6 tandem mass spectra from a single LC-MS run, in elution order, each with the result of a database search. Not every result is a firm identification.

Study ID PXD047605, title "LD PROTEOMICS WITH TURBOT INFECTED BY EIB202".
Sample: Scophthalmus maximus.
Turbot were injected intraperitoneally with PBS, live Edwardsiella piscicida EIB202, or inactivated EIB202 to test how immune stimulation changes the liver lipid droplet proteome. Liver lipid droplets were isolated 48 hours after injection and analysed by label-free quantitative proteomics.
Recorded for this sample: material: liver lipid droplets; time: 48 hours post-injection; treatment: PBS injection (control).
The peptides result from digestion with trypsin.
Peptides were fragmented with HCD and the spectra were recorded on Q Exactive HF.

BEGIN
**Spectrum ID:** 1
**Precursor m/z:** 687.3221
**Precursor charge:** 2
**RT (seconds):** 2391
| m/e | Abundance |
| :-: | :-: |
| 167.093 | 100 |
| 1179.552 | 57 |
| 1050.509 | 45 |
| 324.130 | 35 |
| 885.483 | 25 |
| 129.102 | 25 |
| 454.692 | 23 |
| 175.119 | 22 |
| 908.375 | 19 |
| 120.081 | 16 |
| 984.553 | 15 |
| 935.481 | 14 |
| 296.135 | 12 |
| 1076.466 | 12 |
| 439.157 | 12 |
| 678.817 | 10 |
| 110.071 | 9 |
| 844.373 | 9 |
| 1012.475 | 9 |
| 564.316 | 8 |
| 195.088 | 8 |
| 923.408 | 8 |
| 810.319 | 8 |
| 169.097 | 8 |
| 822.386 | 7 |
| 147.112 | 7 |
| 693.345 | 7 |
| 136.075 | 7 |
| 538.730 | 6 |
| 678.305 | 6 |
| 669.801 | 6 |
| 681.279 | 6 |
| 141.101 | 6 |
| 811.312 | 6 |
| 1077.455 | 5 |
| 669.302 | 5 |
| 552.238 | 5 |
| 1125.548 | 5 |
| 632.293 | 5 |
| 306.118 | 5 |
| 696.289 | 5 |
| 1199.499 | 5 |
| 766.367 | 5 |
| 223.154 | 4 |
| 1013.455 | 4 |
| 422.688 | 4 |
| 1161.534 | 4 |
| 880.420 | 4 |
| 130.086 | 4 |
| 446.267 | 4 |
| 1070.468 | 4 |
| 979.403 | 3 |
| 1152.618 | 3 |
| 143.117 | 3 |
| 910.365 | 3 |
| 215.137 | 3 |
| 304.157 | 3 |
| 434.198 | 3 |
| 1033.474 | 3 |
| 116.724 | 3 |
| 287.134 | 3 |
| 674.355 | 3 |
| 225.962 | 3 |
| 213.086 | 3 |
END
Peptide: H[Carbamidomethyl]EDIEELFER [65%]; or [Carbamidomethyl]-HEDIEELFER [25%]
Same sequence; the site is what is uncertain.
Annotation (best match):
Imm-H: 110.071
Imm-F: 120.081
a_1: 167.093
y_1: 175.119
y_2-NH3: 287.134
a_2: 296.135
y_2: 304.157
b_2-H2O: 306.118
b_2: 324.130
y_3-NH3: 434.198
b_3: 439.157
b_4: 552.238
y_4: 564.316
prec-H2O++: 678.305
prec-NH3++: 678.817
b_5: 681.279
y_5: 693.345
b_6: 810.319
y_6: 822.386
b_7: 923.408
y_7: 935.481
y_8-NH3: 1033.474
y_8: 1050.509
b_8: 1070.468
y_9-H2O: 1161.534
y_9: 1179.552
b_9: 1199.499

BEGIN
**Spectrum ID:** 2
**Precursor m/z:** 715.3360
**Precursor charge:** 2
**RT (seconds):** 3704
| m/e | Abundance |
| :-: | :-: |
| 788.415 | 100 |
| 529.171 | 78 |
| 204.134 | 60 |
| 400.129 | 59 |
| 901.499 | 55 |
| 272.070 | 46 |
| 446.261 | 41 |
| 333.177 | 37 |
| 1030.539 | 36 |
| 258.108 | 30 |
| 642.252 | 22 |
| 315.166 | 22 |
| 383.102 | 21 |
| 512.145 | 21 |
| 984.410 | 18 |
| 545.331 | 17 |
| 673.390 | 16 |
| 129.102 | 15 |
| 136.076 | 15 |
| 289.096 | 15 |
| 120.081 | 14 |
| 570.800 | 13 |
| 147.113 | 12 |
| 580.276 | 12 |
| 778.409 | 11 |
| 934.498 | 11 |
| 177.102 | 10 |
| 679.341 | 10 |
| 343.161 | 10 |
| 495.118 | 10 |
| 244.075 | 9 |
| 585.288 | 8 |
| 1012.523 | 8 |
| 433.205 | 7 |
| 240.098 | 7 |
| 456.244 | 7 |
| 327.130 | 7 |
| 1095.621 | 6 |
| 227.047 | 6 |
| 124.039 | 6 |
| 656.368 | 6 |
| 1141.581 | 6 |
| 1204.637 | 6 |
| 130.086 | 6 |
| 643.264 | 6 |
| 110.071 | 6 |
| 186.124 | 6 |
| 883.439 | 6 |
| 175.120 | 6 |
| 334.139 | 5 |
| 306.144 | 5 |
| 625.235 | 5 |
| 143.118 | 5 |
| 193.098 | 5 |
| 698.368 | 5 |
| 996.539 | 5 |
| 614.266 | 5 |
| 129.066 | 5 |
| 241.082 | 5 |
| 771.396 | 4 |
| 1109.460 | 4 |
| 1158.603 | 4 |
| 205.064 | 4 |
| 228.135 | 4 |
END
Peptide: C[Carbamidomethyl]Q[Ammonia-loss]QEIDQVLEGK [40%]; or C[Carbamidomethyl]QQ[Ammonia-loss]EIDQVLEGK [35%]
Same sequence; the site is what is uncertain.
Annotation (best match):
y_1-H2O: 129.102
y_1-NH3: 130.086
y_1: 147.113
y_2-H2O: 186.124
y_2: 204.134
internal-QV: 228.135
internal-Q[Ammonia-loss]Q: 240.098
a_2: 244.075
internal-QE: 258.108
b_2: 272.070
y_3-H2O: 315.166
y_3: 333.177
internal-DQV: 343.161
b_3-NH3: 383.102
b_3: 400.129
y_4: 446.261
internal-IDQV: 456.244
b_4-NH3: 512.145
b_4: 529.171
y_5: 545.331
y_10-H2O++: 570.800
b_5-NH3: 625.235
b_5: 642.252
y_6: 673.390
y_7: 788.415
y_8: 901.499
b_8: 984.410
y_9-H2O: 1012.523
y_9: 1030.539
y_10-NH3: 1141.581
y_10: 1158.603

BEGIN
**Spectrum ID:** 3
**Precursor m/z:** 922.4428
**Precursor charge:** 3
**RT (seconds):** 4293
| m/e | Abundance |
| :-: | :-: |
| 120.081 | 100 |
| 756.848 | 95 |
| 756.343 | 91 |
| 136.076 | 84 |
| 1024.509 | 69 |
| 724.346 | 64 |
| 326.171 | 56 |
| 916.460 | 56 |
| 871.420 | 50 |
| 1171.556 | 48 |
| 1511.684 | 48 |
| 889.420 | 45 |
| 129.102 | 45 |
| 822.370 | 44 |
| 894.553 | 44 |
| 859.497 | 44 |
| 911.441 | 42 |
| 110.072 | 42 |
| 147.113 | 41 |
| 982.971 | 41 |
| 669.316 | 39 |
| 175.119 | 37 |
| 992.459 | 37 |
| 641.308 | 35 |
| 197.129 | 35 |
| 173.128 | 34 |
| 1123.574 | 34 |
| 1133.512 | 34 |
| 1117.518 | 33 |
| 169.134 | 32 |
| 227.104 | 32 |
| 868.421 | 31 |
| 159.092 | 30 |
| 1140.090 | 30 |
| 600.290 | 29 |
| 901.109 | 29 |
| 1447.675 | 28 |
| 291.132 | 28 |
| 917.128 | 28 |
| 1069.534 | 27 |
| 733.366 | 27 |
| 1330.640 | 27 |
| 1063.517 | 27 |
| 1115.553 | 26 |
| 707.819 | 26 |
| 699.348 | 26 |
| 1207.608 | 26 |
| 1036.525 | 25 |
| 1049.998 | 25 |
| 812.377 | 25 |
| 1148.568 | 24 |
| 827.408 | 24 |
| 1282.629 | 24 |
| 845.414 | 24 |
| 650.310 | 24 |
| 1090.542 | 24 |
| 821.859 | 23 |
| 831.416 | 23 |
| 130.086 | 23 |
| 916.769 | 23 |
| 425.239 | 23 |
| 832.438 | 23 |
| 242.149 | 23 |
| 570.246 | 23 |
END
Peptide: VPEVDEIEIVMPN[Deamidated]QHYFTIDM[Oxidation]TK [90%]; or VPEVDEIEIVMPNQ[Deamidated]HYFTIDM[Oxidation]TK [5%]
Same sequence; the site is what is uncertain.
Annotation (best match):
Imm-H: 110.072
Imm-F: 120.081
y_1-H2O: 129.102
y_1-NH3: 130.086
Imm-Y: 136.076
y_1: 147.113
a_2: 169.134
b_2: 197.129
internal-PE: 227.104
b_3: 326.171
b_4: 425.239
y_10-H2O++: 641.308
y_10++: 650.310
b_6: 669.316
y_11++: 707.819
y_6: 724.346
y_12++: 756.343
y_12++ isotope: 756.848
y_13++: 821.859
y_7: 871.420
y_22+++: 889.420
prec-CH4SO+++: 901.109
b_8: 911.441
prec-NH3+++: 916.769
y_16++: 992.459
b_9: 1024.509
b_10: 1123.574
y_9: 1171.556
y_12: 1511.684

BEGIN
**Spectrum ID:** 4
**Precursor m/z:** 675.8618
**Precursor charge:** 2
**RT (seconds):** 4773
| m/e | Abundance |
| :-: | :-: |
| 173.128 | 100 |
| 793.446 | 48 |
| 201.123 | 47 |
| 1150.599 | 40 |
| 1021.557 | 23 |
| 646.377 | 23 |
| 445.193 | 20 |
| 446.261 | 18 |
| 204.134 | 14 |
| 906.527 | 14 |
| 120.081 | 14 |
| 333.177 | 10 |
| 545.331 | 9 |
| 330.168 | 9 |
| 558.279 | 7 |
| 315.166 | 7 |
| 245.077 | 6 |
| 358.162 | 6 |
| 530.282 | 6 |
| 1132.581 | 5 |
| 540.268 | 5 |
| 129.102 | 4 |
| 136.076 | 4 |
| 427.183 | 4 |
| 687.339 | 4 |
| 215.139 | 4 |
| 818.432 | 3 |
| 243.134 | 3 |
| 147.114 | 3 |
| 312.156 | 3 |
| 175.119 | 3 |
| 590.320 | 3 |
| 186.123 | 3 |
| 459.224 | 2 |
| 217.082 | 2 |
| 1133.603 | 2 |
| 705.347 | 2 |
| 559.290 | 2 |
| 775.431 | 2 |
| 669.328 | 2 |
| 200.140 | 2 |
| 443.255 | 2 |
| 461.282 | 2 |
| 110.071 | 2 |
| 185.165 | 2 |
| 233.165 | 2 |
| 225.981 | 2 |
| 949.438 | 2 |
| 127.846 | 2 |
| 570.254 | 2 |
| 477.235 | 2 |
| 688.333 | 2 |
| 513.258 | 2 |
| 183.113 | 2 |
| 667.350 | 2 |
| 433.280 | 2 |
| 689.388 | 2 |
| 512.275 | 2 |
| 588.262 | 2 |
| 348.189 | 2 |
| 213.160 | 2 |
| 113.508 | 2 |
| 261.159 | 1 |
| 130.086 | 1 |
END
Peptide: SLEDIFTVLEGK [99%]
Annotation:
Imm-F: 120.081
y_1-H2O: 129.102
y_1-NH3: 130.086
y_1: 147.114
a_2: 173.128
b_2-H2O: 183.113
internal-VL-CO: 185.165
y_2-H2O: 186.123
b_2: 201.123
y_2: 204.134
internal-VL: 213.160
internal-LE-CO: 215.139
internal-ED-CO: 217.082
internal-IF-CO: 233.165
internal-LE: 243.134
internal-ED: 245.077
internal-IF: 261.159
b_3-H2O: 312.156
y_3-H2O: 315.166
b_3: 330.168
y_3: 333.177
internal-FTV: 348.189
internal-LED: 358.162
b_4-H2O: 427.183
b_4: 445.193
y_4: 446.261
internal-DIFT: 477.235
a_5: 530.282
b_5-H2O: 540.268
y_5: 545.331
b_5: 558.279
y_6: 646.377
prec-NH3++: 667.350
b_6-H2O: 687.339
b_6: 705.347
y_7-H2O: 775.431
y_7: 793.446
y_8: 906.527
y_9: 1021.557
y_10-H2O: 1132.581
y_10: 1150.599

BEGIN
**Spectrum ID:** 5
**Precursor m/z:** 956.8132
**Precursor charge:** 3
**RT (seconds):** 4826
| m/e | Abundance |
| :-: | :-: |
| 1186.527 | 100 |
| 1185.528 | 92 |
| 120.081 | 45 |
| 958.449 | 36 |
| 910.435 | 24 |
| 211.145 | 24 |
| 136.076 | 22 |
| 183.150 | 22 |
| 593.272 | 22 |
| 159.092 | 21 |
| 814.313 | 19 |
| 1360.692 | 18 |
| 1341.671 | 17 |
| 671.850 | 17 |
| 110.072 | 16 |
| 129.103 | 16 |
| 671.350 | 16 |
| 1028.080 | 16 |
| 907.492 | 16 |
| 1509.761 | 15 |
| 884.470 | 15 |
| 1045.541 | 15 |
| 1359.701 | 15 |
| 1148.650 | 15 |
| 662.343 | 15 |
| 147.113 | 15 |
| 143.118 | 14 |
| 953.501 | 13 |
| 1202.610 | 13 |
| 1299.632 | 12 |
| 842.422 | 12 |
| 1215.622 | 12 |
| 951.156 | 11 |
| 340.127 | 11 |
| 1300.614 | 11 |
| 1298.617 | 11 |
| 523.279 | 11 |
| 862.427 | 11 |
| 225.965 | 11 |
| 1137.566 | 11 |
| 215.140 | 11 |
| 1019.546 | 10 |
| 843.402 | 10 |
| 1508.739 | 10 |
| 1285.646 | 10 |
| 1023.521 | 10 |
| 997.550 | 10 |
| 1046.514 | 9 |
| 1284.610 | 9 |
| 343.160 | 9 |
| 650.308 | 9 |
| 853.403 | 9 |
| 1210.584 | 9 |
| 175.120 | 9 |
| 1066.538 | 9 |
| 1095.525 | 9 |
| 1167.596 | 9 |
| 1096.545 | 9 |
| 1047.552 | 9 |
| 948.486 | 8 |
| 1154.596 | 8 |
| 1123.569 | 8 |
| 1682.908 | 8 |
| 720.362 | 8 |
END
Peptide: IIFHPEFLSSTSPLLPMDYEEFVR picked at isotope +1 [90%]
Annotation:
Imm-H: 110.072
Imm-F: 120.081
Imm-Y: 136.076
y_1: 175.120
y_9++: 593.272
b_12-H2O++: 671.350
b_12-H2O++ isotope: 671.850
b_7: 884.470
b_8: 997.550
y_9: 1185.528
y_9 isotope: 1186.527
y_10: 1298.617
b_12-H2O: 1341.671
b_12: 1359.701
y_12: 1508.739
b_15: 1682.908

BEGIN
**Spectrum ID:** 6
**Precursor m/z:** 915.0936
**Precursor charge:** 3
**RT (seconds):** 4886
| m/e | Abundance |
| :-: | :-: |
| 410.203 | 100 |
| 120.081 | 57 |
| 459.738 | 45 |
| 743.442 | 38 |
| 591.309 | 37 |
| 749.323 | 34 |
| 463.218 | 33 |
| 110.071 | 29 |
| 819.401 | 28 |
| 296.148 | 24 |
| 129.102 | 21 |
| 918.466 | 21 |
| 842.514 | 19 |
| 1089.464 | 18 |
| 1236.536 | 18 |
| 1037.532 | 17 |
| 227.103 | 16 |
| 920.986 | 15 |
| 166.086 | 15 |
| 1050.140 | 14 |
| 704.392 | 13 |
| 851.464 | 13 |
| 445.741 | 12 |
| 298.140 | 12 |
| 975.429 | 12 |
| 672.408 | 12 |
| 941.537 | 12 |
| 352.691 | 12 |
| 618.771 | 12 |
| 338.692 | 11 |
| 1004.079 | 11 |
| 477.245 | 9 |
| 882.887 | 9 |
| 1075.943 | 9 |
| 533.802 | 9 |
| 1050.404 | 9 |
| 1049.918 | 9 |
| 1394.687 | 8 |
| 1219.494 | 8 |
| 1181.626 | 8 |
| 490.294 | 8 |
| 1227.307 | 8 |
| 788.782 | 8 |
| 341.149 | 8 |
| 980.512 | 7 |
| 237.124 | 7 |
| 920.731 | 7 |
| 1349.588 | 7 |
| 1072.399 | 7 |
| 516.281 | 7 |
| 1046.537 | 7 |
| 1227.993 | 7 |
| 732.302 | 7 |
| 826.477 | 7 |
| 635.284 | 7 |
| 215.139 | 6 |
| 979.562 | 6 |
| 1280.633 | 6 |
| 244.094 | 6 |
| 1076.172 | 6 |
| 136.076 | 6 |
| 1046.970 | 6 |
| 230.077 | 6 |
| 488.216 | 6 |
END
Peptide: FPNEFNPENFLNDQGEFLKPEAF [99%]
Annotation:
Imm-F: 120.081
y_1: 166.086
y_2: 237.124
internal-PEA: 298.140
internal-PNE: 341.149
y_4: 463.218
b_4: 488.216
y_5: 591.309
b_5: 635.284
y_6: 704.392
b_6-NH3: 732.302
b_6: 749.323
y_14-NH3++: 819.401
y_7: 851.464
b_8: 975.429
y_8: 980.512
y_9: 1037.532
b_9: 1089.464
b_10-NH3: 1219.494
b_10: 1236.536
y_11: 1280.633